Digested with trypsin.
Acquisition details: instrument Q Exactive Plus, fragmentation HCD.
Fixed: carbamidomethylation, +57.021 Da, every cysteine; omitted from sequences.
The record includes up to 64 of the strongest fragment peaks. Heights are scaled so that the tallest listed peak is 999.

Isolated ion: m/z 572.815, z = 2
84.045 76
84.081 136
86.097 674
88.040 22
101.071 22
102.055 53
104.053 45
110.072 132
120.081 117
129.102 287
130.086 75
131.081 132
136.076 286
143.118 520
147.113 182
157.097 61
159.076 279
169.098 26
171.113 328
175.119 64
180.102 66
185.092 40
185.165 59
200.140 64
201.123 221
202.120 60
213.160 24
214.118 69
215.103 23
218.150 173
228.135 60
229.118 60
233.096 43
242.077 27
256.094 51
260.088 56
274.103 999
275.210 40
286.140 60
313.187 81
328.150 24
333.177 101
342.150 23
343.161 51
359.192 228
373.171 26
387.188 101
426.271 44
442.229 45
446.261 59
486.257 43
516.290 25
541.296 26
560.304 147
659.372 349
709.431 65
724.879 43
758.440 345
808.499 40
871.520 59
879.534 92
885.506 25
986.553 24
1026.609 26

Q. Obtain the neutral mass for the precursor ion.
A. The m/z less the proton mass (1.00728), all multiplied by 2, is 1143.615 Da.

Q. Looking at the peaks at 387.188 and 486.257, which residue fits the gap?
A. The gap amounts to 99.069; the matching residue is valine (V) at residue mass 99.068.

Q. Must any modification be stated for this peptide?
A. None.

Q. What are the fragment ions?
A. 147.113 (y1); 218.150 (y2); 333.177 (y3); 446.261 (y4); 560.304 (y5); 659.372 (y6); 758.440 (y7); 871.520 (y8); 986.553 (y9); 159.076 (b2); 274.103 (b3); 387.188 (b4); 486.257 (b5); 129.102 (y1-H2O); 130.086 (y1-NH3); 200.140 (y2-H2O); 201.123 (y2-NH3); 256.094 (b3-H2O); 131.081 (a2); 359.192 (a4); 185.165 (IV-CO internal); 213.160 (IV internal); 214.118 (VN internal); 228.135 (NL internal); 229.118 (DI internal); 286.140 (GDI internal); 313.187 (VVN internal); 343.161 (NLD internal); 426.271 (IVVN internal); 442.229 (VNLD internal); 84.081 (imm(K-NH3)); 86.097 (imm(L/I)); 88.040 (imm(D))

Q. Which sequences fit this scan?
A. TGDIVVNLDAK
Match probability: 99%
Alternatives: none

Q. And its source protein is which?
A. Cell cycle transcriptional regulator CtrA (ctrA, B8H358), residues 129 to 139.

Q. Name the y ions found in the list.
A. y1, y2, y3, y4, y5, y6, y7, y8 and y9.

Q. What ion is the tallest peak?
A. m/z 274.103 represents b3, namely the first 3 residues (TGD), charge 1+.